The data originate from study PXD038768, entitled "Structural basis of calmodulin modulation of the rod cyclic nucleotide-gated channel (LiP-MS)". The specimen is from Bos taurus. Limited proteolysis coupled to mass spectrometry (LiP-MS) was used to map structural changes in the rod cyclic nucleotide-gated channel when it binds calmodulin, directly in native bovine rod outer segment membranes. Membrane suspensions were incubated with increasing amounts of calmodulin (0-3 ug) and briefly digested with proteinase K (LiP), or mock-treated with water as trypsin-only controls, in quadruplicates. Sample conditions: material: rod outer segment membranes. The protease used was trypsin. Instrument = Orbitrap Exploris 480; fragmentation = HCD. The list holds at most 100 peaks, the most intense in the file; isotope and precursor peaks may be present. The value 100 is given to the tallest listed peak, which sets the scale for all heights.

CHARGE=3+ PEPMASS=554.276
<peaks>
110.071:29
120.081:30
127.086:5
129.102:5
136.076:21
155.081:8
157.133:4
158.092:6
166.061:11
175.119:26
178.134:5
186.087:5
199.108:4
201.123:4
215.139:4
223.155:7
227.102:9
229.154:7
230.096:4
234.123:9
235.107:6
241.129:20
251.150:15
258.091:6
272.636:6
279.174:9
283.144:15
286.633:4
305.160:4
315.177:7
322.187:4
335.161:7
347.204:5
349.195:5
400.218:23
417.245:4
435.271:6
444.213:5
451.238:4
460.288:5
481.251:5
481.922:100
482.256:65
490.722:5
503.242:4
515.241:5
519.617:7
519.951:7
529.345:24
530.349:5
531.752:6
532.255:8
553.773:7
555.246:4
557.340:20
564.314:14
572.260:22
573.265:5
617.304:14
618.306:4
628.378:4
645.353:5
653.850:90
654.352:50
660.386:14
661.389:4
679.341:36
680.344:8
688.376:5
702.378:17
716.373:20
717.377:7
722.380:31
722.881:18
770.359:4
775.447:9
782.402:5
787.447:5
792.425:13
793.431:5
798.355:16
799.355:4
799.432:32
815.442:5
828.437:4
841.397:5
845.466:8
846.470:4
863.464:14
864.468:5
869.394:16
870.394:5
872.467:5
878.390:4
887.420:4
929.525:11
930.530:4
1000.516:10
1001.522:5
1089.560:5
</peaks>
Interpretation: (cam)-TRPC(cam)PEAIDEIFR
Assignment confidence: 0.65
Assigned peaks:
120.081: Imm-F
158.092: b2^2
175.119: y1
286.633: b4^2
305.160: y2-NH3
315.177: b2
322.187: y2
335.161: b5^2
435.271: y3
564.314: y4
572.260: b4
573.265: b4 isotope
679.341: y5
680.344: y5 isotope
770.359: a6
792.425: y6
793.431: y6 isotope
798.355: b6
799.355: b6 isotope
841.397: a7
863.464: y7
864.468: y7 isotope
869.394: b7
870.394: b7 isotope
1089.560: y9